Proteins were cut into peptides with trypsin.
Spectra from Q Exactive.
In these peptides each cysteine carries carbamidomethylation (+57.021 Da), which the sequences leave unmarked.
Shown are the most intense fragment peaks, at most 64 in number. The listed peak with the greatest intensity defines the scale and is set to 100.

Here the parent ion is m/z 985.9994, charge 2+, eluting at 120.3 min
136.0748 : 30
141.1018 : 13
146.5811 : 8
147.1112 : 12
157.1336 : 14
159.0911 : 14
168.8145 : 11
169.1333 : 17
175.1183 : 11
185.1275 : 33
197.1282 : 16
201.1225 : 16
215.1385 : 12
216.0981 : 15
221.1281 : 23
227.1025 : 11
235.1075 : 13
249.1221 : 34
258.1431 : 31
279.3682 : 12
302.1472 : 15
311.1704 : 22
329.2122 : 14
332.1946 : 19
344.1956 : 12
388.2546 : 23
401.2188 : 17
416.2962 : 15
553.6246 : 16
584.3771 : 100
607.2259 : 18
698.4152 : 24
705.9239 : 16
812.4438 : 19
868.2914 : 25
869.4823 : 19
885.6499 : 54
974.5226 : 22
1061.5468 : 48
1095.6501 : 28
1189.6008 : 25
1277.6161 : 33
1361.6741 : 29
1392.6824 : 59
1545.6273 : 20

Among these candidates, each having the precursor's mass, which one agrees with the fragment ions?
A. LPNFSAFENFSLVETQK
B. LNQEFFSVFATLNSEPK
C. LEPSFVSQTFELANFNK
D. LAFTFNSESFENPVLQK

D, LAFTFNSESFENPVLQK. Matches among the b and y ions: 1 for A, 1 for B, 1 for C and 9 for D.

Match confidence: 0.99
Peak assignments: y1 (147.1112), a2 (157.1336), b2 (185.1275), y2-NH3 (258.1431), internal NPV (311.1704), b3 (332.1946), y3 (388.2546), y5 (584.3771), y6 (698.4152), y8 (974.5226), y9 (1061.5468), y11 (1277.6161)